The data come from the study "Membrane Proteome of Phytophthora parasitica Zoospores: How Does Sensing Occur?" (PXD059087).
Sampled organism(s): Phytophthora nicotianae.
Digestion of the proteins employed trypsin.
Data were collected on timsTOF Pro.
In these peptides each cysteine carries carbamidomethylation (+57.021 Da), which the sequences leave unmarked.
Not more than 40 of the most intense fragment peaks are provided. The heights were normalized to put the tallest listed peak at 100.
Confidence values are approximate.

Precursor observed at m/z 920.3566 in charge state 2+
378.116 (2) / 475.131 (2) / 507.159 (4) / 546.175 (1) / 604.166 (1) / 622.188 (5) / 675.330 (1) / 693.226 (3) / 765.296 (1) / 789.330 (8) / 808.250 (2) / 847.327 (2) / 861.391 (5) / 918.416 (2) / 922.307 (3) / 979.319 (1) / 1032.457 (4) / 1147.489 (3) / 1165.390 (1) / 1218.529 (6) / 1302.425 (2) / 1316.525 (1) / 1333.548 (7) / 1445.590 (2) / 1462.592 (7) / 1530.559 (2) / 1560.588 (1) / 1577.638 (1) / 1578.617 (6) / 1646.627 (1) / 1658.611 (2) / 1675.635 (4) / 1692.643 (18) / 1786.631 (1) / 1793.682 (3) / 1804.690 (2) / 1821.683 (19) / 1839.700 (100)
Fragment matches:
y3+ +DDE 378.116
y4+ +E 507.159
y5+ +D 622.188
y6+ +A 693.226
y7+ +D 808.250
y8+ +N 922.307
y9+ +G 979.319
y11+ +DA 1165.390
y12+ +H 1302.425
y14++ +NI 765.296
b5+ 675.330
b7+ +DA 861.391
b8+ +G 918.416
b9+ +N 1032.457
b10+ +D 1147.489
b11+ +A 1218.529
b12+ +D 1333.548
b13+ +E 1462.592
b14+ +D 1577.638
b14++ 789.330
b15+ +D 1692.643
y5-H2O+ 604.166
y15-H2O+ 1658.611
b12-NH3+ 1316.525
b13-NH3+ 1445.590
b14-NH3+ 1560.588
b15-NH3+ 1675.635
prec+ 1839.700
internal DEDD 475.131
What it could be: {"YFNIHDAGNDADEDDE": "99%"}
Mods: none | Calculated monoisotopic mass: 1838.6867 Da | Intensity explained: 85% | Cleavages seen: 12 of 15